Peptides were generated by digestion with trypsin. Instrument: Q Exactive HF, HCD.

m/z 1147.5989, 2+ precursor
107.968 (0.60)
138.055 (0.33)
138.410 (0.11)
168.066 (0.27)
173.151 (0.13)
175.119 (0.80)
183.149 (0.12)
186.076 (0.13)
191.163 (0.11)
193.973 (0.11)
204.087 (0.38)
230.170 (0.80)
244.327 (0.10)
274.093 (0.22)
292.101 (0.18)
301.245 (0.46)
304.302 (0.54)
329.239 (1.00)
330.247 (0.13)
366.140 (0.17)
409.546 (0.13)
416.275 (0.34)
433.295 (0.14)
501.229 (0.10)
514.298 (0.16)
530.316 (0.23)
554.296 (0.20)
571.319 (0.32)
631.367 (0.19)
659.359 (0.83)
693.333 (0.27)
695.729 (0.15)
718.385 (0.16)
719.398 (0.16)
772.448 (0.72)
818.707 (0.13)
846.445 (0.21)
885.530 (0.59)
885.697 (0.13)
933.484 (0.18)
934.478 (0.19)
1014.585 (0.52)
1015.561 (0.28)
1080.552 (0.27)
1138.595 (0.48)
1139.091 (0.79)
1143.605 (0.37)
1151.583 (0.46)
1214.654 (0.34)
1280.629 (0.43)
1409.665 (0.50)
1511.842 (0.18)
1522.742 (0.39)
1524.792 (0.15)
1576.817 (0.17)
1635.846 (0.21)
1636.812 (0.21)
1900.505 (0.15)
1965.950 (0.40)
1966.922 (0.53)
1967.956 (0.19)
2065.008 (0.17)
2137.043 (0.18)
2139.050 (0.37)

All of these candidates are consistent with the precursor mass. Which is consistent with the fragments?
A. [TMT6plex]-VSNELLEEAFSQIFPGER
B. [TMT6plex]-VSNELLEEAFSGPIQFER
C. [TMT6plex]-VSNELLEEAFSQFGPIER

Pick C, [TMT6plex]-VSNELLEEAFSQFGPIER. Matches (b and y ions) = 21 for A, 19 for B and 23 for C.

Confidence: almost certain, 99%
What each peak is: 175.119 (y1); 230.170 (cleaved tag); 301.245 (a1); 329.239 (b1); 416.275 (b2); 514.298 (y4); 530.316 (b3); 554.296 (y5-NH3); 571.319 (y5); 631.367 (a4); 659.359 (b4); 718.385 (y6); 772.448 (b5); 846.445 (y7); 885.530 (b6); 933.484 (y8); 1014.585 (b7); 1080.552 (y9); 1138.595 (precursor-H2O 2+); 1139.091 (precursor-NH3 2+); 1143.605 (b8); 1151.583 (y10); 1214.654 (b9); 1280.629 (y11); 1409.665 (y12); 1522.742 (y13); 1576.817 (b12); 1635.846 (y14); 1965.950 (y17)